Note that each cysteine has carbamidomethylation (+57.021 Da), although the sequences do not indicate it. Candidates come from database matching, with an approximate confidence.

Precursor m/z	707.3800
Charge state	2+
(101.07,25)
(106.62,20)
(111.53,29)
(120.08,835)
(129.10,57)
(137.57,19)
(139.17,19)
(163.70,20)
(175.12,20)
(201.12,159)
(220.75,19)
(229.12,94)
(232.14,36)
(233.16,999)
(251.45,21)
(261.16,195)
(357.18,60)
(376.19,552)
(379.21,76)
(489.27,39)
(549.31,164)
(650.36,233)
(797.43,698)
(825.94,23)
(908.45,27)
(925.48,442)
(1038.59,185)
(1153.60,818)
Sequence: FIDLQFTGLFGR
Match probability: 99%
Other possibilities: none
Chemical formula: C68H100N16O17
Calculated monoisotopic mass: 1412.7452 Da
Precursor mass error: +0.1 ppm
Intensity explained: 96%
Bonds covered: 9 of 11
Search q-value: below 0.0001
Organism: Nitrososphaera viennensis
Order taken from the database: F1-I2, G8-L9
Marked peaks: immonium Q (101.07), immonium F (120.08), y1 (175.12), internal-ID-CO (201.12), internal-ID (229.12), y2 (232.14), a2 (233.16), b2 (261.16), internal-DLQ (357.18), b3 (376.19), y3 (379.21), b4 (489.27), y5 (549.31), y6 (650.36), y7 (797.43), y8-NH3 (908.45), y8 (925.48), y9 (1038.59), y10 (1153.60)

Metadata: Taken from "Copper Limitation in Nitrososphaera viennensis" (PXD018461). The sample derives from Nitrososphaera viennensis EN76. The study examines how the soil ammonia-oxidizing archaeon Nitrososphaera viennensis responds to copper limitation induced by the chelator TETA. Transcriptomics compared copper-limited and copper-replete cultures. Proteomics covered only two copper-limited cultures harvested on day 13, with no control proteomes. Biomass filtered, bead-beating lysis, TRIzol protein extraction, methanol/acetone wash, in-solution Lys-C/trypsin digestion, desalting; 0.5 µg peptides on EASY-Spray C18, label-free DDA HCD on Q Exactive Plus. Recorded for this sample: strain: EN76; material: cells; treatment: copper limitation (TETA chelator); time: 13 days; extract: TRIzol protein extract. Digestion of the proteins employed trypsin. Instrument = Q Exactive Plus. Note that fragments of known charge are reported as if singly charged.